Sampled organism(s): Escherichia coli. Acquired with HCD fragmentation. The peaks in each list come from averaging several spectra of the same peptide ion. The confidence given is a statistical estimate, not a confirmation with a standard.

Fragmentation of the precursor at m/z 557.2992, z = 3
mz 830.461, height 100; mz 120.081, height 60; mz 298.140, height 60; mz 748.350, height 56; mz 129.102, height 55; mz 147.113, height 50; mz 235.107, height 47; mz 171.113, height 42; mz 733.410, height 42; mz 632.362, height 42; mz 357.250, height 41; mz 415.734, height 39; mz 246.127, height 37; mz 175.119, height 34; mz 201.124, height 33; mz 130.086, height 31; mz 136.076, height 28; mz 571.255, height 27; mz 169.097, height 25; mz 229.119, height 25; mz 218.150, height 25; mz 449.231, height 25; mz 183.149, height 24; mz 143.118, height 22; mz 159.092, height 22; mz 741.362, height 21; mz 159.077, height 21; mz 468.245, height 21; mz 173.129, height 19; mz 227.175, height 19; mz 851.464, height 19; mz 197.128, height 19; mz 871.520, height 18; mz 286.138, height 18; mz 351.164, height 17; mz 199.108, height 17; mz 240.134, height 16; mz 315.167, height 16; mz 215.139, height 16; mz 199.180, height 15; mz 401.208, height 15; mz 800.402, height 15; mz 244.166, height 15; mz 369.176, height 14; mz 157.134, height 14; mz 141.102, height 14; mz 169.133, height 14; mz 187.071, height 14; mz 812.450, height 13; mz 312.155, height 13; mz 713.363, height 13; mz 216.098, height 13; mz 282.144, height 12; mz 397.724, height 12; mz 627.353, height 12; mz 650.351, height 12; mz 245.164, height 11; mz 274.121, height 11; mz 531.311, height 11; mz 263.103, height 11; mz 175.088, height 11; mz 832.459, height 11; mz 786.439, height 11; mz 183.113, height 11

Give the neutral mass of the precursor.
The value is 1668.876 Da, the product of (m/z − 1.00728) and 3.

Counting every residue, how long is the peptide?
It has 16 residues.

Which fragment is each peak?
129.102 y1-H2O; 130.086 y1-NH3; 147.113 y1; 246.127 a2; 274.121 b2; 298.140 PAE internal; 357.250 y3; 415.734 y8 2+; 468.245 PAELG internal; 531.311 y5; 571.255 b5; 632.362 y6; 713.363 a7; 733.410 y7; 741.362 b7; 812.450 y8-H2O; 830.461 y8

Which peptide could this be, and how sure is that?
C[+57.0215]LPAELGVPTTSSPLK (99%)

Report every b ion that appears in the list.
b2, b5 and b7.

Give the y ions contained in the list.
y1, y3, y5, y6, y7 and y8.